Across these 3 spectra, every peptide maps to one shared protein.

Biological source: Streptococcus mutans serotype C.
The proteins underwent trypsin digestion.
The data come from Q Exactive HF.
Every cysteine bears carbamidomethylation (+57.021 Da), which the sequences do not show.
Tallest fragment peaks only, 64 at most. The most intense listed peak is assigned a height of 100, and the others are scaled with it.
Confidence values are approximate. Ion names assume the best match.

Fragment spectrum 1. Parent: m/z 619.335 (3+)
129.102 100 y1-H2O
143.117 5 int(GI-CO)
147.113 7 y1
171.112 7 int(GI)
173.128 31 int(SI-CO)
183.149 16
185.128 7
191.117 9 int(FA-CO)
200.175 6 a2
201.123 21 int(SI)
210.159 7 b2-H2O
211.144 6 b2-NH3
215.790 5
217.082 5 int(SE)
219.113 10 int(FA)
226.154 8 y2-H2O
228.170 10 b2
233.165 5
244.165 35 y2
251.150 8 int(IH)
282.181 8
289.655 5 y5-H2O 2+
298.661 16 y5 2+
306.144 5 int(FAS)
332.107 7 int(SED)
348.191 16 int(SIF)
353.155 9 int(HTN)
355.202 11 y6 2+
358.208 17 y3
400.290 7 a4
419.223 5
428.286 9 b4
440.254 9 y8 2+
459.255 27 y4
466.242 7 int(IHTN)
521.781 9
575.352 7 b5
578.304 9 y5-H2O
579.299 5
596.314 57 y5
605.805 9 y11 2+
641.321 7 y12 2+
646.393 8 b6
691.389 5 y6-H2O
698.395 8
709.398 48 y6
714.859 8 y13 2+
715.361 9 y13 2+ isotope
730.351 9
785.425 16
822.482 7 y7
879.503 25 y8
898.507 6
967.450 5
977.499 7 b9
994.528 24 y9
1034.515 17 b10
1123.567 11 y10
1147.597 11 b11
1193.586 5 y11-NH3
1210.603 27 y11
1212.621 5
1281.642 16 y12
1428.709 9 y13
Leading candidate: KVSIFASEDGIIHTNPK
Confidence in the match: 99%
Alternatives: none

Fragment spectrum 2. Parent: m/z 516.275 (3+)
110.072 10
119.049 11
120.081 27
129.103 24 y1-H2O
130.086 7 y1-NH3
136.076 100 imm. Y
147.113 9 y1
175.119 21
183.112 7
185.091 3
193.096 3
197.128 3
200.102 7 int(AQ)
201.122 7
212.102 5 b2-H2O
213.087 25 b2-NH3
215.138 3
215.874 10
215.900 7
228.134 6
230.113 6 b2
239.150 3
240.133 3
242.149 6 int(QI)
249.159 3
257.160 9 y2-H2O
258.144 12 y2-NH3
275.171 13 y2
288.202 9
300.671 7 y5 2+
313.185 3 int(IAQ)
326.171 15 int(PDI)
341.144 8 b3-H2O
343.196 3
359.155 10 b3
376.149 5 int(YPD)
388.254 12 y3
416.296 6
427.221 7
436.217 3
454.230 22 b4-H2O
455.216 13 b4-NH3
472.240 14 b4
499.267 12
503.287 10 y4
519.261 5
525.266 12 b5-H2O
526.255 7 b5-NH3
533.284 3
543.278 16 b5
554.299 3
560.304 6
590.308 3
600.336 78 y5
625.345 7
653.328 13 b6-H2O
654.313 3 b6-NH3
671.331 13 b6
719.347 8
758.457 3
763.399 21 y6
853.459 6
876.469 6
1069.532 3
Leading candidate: QTEIAQIYPDIQK
Confidence in the match: 99%
Alternatives: none

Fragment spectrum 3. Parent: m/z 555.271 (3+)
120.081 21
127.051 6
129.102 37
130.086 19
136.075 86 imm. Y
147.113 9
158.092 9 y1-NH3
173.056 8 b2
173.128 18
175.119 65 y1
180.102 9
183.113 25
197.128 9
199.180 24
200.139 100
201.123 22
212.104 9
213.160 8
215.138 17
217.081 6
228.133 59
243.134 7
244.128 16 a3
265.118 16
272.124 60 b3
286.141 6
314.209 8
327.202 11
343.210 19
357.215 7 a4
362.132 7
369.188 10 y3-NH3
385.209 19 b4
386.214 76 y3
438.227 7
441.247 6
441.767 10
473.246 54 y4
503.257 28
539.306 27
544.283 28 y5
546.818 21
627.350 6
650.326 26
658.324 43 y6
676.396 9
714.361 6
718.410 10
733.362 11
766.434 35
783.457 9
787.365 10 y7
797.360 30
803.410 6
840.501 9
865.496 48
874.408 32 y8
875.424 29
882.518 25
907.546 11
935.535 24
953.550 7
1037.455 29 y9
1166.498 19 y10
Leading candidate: GDVLIEYSENASPNR
Confidence in the match: 99%
Alternatives: none

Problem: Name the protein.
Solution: HlyD family efflux transporter periplasmic adaptor subunit (IGS65_006445, A0AAX1K0S8).

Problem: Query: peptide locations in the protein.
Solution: GDVLIEYSENASPNR (84-98), KVSIFASEDGIIHTNPK (157-173), QTEIAQIYPDIQK (183-195).

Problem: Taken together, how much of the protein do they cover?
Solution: Sequence coverage is 15% (45 of 300 residues).